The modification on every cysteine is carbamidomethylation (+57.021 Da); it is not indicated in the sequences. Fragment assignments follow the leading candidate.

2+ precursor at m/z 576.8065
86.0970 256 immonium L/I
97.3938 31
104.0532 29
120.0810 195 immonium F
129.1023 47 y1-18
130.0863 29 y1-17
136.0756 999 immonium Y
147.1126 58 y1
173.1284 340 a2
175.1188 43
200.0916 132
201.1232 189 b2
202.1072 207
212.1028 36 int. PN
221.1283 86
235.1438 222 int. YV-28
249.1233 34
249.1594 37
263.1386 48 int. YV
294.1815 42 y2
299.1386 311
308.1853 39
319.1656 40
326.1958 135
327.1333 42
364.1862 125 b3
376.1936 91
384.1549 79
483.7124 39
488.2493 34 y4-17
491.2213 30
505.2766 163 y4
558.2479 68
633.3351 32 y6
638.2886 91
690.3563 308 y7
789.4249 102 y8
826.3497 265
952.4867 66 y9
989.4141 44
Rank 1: SIYVGGAPNFK
Probability: 99%
Mods: none | Chemical formula: C54H81N13O15 | Error: +0.8 ppm | Intensity explained: 64% | Organism: Porites lobata

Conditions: The sample derives from Porites lobata. Conditions of this sample: material: coral fragment; extract: host S9 post-mitochondrial protein fraction, tryptic digest. The proteins underwent trypsin digestion. Fragmentation was carried out by HCD, with Q Exactive as the instrument.